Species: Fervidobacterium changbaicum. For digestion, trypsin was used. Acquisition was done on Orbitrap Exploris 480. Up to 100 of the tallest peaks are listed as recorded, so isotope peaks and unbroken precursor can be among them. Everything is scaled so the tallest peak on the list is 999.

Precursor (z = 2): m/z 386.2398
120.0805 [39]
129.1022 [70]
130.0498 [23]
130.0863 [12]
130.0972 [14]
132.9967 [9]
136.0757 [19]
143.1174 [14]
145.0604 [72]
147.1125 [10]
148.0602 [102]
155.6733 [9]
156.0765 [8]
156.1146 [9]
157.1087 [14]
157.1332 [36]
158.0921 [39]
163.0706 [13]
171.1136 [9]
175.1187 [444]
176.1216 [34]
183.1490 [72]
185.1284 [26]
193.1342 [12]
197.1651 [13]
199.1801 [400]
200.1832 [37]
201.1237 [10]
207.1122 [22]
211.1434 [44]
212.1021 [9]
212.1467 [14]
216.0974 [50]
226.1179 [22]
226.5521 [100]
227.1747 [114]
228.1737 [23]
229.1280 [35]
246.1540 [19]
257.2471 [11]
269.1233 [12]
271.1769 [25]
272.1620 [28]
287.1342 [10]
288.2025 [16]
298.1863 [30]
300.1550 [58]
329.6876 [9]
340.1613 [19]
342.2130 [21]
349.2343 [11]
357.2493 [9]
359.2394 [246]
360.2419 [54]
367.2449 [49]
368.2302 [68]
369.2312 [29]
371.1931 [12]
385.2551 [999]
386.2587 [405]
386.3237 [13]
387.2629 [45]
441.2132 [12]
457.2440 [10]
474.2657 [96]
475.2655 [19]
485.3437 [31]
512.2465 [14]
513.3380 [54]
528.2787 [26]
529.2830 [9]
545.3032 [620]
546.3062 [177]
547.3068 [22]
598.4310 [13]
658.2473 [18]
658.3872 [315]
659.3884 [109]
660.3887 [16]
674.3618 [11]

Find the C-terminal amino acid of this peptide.
Arginine [R].

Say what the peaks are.
175.1187 -> y1 +R | 246.1540 -> y2 +A | 359.2394 -> y3 +L | 474.2657 -> y4 +D | 545.3032 -> y5 +A | 658.3872 -> y6 +L | 227.1747 -> b2 +IL | 157.1087 -> y1-H2O | 158.0921 -> y1-NH3 | 229.1280 -> y2-NH3 | 342.2130 -> y3-NH3 | 457.2440 -> y4-NH3 | 528.2787 -> y5-NH3 | 199.1801 -> a2 | 157.1332 -> internal-LA-CO | 185.1284 -> internal-LA | 300.1550 -> internal-LAD | 371.1931 -> internal-ADLA | 176.1216 -> y1 iso1 | 200.1832 -> a2 iso1 | 360.2419 -> y3 iso1 | 475.2655 -> y4 iso1 | 529.2830 -> y5-NH3 iso1 | 546.3062 -> y5 iso1 | 547.3068 -> y5 iso2 | 659.3884 -> y6 iso1 | 660.3887 -> y6 iso2

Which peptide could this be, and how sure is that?
ILADLAR, high

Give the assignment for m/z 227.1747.
At m/z 227.1747: b2, corresponding to the first 2 residues (IL), charge 1+.

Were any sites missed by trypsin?
Missed sites: 0.

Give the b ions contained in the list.
b2.

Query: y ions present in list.
y1, y2, y3, y4, y5 and y6.